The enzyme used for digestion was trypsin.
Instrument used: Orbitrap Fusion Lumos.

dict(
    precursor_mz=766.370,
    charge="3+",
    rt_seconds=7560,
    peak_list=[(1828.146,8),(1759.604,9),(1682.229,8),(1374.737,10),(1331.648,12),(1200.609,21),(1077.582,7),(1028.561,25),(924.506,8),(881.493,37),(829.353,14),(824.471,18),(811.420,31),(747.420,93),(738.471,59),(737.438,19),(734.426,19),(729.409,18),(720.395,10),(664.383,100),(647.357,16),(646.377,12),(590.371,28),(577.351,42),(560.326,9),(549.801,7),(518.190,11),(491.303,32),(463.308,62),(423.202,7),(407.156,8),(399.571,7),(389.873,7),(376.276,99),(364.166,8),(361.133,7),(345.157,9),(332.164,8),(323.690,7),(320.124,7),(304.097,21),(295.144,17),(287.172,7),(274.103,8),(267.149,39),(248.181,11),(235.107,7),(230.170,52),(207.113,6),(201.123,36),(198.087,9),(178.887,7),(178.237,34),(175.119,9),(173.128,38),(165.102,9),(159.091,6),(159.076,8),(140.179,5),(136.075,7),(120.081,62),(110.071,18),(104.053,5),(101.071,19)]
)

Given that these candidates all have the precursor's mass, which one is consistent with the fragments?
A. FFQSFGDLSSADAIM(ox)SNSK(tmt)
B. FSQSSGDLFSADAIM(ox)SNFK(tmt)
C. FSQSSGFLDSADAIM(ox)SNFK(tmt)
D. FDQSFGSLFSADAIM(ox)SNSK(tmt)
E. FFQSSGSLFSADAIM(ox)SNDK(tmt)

Candidate A, FFQSFGDLSSADAIM(ox)SNSK(tmt).

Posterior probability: 0.99
Fragment assignments:
376.276: y1
463.308: y2
577.351: y3
664.383: y4
811.420: y5
924.506: y6
295.144: b2
423.202: b3
829.353: b7
560.326: y3-17
646.377: y4-18
647.357: y4-17
323.690: y4-18^2+
747.420: y5-64
267.149: a2
274.103: int. SAD
320.124: int. FGD
332.164: int. AIM(ox)
361.133: int. SSAD
407.156: int. SFGD
101.071: imm. Q
104.053: imm. M
120.081: imm. F
230.170: intact tag